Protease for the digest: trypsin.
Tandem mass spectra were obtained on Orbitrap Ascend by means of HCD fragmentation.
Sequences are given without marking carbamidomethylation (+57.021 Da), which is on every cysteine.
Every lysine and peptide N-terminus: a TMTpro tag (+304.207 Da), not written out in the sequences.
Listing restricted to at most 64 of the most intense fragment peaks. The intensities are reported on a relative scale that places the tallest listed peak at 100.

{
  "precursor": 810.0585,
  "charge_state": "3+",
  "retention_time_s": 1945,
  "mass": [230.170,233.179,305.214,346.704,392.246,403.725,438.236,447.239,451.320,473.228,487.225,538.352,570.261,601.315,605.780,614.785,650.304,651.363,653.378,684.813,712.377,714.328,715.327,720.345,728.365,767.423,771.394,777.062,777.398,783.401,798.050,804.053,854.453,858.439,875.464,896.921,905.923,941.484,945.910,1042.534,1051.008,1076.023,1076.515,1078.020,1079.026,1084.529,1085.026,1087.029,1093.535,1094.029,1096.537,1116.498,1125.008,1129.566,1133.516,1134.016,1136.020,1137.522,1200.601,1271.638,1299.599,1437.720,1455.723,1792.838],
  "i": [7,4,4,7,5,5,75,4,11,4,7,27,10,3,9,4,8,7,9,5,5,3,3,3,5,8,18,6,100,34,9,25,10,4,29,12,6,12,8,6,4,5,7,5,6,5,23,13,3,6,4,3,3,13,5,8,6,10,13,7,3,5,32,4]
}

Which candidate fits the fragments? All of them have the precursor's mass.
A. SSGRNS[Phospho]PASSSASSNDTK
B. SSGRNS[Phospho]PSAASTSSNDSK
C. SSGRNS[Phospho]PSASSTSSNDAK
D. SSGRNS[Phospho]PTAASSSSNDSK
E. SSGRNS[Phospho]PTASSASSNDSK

B = SSGRNS[Phospho]PSAASTSSNDSK.

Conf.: confident, 99%
Interpreted peaks: y1 +K at 451.320; y2 +S at 538.352; y3 +D at 653.378; y4 +N at 767.423; y5 +S at 854.453; y6 +S at 941.484; y7 +T at 1042.534; y8 +S at 1129.566; y9 +A at 1200.601; y10 +A at 1271.638; y12 +PS at 1455.723; y12++ at 728.365; b1 +S at 392.246; b4++ +SGR at 346.704; b5++ +N at 403.725; b6++ +S[Phospho] at 487.225; b9++ +PSA at 614.785; b10 +A at 1299.599; b10++ at 650.304; b16++ at 945.910; y12-H2O at 1437.720; b6-H3PO4 at 875.464; b6-H3PO4++ at 438.236; b8-H2O++ at 570.261; b9-H2O++ at 605.780; b10-H3PO4++ at 601.315; b11-H2O++ at 684.813; b16-H3PO4 at 1792.838; b16-H3PO4++ at 896.921; p-H3PO4+++ at 777.398; p-H2O+++ at 804.053; cleaved tag at 305.214